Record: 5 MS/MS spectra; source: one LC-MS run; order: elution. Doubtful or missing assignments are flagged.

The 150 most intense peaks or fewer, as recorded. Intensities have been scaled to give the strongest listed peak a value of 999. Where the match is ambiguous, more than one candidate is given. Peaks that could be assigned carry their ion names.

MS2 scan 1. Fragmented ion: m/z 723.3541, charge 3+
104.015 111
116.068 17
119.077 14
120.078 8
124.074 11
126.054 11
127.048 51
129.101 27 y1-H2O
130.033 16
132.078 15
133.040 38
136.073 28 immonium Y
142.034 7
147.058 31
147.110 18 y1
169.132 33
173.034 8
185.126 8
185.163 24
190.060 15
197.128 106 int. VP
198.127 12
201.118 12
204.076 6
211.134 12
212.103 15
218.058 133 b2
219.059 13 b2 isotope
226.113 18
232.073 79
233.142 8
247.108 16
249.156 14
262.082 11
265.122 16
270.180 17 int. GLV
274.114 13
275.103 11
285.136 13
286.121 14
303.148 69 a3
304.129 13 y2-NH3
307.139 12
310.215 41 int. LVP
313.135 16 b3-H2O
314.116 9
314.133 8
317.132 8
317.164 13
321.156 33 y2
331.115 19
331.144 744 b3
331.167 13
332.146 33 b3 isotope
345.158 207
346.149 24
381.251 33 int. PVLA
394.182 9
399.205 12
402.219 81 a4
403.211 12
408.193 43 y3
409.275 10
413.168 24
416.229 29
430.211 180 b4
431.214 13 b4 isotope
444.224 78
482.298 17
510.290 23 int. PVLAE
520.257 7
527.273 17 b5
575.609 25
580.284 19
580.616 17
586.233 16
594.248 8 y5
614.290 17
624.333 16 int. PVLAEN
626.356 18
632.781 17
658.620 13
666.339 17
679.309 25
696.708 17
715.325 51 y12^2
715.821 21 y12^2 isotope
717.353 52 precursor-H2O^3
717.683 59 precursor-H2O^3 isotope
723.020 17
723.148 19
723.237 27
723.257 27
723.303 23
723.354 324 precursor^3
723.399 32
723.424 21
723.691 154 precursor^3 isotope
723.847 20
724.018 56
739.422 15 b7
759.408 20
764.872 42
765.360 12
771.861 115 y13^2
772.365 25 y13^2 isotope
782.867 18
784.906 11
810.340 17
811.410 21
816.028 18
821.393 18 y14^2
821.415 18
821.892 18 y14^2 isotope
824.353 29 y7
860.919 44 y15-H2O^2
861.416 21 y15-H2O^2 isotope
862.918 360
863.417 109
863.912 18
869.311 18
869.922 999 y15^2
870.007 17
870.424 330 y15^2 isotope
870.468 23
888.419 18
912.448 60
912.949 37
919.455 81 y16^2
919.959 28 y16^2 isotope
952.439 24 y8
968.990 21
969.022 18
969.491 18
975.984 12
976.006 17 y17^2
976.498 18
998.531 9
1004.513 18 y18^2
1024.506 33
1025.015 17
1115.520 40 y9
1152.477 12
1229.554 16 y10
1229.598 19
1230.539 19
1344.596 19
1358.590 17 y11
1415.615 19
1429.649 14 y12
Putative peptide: C[+57.0215]GLVPVLAENYKTEGESC[+71.0371]K
P(correct): 0.90

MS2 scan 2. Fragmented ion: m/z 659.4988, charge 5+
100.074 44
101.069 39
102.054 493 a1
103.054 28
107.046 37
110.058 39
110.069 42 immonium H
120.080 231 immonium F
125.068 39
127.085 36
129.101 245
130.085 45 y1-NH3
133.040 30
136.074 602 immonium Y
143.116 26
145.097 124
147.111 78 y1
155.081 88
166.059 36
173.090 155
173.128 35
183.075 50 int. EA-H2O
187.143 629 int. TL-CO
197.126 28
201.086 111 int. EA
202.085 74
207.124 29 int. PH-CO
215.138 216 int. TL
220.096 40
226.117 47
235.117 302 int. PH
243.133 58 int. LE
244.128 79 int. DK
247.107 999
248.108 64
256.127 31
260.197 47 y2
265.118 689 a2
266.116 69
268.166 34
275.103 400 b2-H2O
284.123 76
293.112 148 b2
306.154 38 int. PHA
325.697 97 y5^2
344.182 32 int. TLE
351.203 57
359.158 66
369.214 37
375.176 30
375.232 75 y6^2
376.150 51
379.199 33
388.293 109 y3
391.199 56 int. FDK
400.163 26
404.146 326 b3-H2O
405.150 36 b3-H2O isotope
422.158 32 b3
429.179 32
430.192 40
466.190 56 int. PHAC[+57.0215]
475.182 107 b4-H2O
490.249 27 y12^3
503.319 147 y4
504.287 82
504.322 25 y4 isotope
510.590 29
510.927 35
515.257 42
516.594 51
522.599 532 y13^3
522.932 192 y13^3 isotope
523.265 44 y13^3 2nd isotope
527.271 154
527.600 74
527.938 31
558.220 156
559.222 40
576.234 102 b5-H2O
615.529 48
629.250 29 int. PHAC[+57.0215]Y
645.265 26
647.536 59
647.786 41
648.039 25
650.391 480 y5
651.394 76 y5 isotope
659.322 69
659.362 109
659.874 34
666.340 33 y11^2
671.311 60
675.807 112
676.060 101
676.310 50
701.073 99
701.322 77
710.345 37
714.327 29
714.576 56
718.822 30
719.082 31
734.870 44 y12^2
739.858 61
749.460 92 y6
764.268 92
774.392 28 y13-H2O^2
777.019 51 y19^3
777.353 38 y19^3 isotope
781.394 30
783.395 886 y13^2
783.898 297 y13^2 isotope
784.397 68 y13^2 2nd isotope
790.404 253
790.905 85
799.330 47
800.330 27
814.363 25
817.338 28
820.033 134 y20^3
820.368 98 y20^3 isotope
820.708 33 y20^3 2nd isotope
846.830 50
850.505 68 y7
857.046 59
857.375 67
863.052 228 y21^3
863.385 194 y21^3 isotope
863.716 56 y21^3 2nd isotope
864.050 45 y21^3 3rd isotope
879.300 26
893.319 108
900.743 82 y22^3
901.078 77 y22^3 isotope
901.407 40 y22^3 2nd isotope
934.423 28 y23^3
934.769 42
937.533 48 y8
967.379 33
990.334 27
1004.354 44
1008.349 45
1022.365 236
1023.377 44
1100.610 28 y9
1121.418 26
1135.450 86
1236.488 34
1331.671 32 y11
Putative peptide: EYEATLEEC[+57.0215]C[+57.0215]AKD[+14.0157]DPHAC[+57.0215]YSTVFDKLK
P(correct): 0.20
Could also be: EYEATLEEC[+57.0215]C[+57.0215]AKDD[+14.0157]PHAC[+57.0215]YSTVFDKLK, 0.20; EYEATLE[+14.0157]EC[+57.0215]C[+57.0215]AKDDPHAC[+57.0215]YSTVFDKLK, 0.20; EYEATLEE[+14.0157]C[+57.0215]C[+57.0215]AKDDPHAC[+57.0215]YSTVFDKLK, 0.20
Same sequence; the site is what is uncertain.

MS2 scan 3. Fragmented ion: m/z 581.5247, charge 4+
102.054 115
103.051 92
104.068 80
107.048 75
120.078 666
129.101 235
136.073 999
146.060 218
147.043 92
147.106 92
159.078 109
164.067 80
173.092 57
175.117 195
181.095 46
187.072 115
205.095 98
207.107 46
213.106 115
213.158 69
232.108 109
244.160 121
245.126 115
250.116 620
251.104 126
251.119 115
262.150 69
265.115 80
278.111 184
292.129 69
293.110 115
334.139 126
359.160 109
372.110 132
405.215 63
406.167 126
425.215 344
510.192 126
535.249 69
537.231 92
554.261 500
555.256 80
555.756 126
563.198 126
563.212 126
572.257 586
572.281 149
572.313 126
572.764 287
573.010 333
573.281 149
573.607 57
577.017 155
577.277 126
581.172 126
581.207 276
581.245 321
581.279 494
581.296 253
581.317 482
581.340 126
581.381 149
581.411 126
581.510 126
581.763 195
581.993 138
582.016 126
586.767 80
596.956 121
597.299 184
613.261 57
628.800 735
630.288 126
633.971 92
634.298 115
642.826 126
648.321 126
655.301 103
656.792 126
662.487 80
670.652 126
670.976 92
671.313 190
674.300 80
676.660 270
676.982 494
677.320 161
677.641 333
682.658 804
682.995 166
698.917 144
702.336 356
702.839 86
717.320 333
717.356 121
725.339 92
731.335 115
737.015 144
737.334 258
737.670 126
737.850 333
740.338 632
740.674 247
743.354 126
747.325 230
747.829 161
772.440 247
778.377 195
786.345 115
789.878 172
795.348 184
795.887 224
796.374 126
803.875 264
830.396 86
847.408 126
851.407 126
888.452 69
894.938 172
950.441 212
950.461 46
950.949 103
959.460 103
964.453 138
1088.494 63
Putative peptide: no peptide assigned

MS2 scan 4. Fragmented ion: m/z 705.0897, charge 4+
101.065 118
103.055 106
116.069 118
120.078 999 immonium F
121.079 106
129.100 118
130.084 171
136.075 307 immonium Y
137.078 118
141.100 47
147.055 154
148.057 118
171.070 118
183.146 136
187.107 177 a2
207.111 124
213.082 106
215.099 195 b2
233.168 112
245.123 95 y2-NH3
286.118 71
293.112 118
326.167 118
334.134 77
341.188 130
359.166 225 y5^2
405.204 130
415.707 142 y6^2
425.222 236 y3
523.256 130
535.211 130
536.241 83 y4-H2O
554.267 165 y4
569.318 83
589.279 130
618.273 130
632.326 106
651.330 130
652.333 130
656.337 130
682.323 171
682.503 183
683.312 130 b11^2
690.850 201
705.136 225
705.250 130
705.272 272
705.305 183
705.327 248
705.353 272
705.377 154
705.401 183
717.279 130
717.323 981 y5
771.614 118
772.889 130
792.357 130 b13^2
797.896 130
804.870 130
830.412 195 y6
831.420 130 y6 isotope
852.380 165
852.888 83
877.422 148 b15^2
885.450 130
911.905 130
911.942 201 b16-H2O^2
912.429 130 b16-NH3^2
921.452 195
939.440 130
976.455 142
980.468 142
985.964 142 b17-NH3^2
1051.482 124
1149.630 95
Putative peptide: DVC[+57.0215]KNYQE[+14.0157]AKDAFLGSFLYEYSR
P(correct): 0.10
Could also be: DVC[+57.0215]KNYQEAKD[+14.0157]AFLGSFLYEYSR, 0.10; DVC[+57.0215]K[+14.0157]NYQEAKDAFLGSFLYEYSR, 0.05; DVC[+57.0215]KNYQEAK[+14.0157]DAFLGSFLYEYSR, 0.05
Same sequence; the site is what is uncertain.

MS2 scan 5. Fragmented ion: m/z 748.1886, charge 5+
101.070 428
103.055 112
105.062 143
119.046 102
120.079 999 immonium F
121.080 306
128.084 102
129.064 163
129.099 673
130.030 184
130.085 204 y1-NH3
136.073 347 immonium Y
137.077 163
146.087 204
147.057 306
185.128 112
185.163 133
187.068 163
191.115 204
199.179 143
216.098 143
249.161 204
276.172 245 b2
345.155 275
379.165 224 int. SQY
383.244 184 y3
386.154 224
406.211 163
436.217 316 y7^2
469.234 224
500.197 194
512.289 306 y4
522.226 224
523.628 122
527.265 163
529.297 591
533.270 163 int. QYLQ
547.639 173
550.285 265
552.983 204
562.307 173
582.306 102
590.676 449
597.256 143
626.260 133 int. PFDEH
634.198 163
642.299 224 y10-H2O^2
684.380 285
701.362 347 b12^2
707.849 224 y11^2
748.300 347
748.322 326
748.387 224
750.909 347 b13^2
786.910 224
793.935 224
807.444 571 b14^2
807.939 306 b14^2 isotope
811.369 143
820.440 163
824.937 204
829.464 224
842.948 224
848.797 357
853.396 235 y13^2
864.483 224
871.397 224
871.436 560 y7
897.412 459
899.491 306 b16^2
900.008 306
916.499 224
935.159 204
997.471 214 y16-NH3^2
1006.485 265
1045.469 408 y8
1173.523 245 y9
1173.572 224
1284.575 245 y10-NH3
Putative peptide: FKDLGEEHFKGLVLIAFSQYLQQC[+71.0371]PFDEHVK
P(correct): 0.40

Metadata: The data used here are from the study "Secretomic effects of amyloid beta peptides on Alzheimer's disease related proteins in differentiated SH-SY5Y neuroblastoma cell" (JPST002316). The sample was sourced from Homo sapiens. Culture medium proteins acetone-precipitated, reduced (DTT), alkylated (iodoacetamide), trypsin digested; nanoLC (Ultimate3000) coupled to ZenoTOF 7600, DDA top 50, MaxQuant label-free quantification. Sample conditions: strain: SH-SY5Y; material: culture medium (secretome); differentiation: retinoic acid and BDNF; dose: 100 µg/mL; medium: DMEM with 10% FBS; method: nanoLC ZenoTOF 7600 DDA. The sample was digested using trypsin. The data were collected using HCD fragmentation.